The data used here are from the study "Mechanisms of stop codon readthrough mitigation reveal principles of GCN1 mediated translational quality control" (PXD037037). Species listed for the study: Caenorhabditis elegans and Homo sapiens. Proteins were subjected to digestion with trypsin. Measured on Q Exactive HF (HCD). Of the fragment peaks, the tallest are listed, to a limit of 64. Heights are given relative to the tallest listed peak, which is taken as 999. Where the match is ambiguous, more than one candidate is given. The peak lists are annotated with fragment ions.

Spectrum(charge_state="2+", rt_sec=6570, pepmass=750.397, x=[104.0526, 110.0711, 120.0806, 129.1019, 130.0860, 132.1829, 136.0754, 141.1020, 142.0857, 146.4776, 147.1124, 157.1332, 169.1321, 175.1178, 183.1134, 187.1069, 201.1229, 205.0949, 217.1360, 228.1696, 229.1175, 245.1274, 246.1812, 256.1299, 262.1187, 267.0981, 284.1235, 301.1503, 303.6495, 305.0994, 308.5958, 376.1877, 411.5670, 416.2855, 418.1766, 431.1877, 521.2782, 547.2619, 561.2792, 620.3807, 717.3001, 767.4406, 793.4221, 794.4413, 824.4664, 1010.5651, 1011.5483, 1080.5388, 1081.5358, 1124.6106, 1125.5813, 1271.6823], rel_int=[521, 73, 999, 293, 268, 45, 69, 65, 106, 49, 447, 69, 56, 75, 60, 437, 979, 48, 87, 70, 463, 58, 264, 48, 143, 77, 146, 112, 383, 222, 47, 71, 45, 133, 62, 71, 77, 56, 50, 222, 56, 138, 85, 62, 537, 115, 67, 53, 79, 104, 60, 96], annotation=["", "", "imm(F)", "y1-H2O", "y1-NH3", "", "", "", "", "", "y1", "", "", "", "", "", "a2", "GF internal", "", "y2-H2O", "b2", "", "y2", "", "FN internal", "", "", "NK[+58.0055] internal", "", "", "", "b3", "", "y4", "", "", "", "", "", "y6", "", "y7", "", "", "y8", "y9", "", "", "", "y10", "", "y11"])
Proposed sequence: DIFNK[+58.0055]GFGFGLVK
ID confidence: 75%
Other contenders: other (confidence 25%)
Neutral mass: 1498.779 Da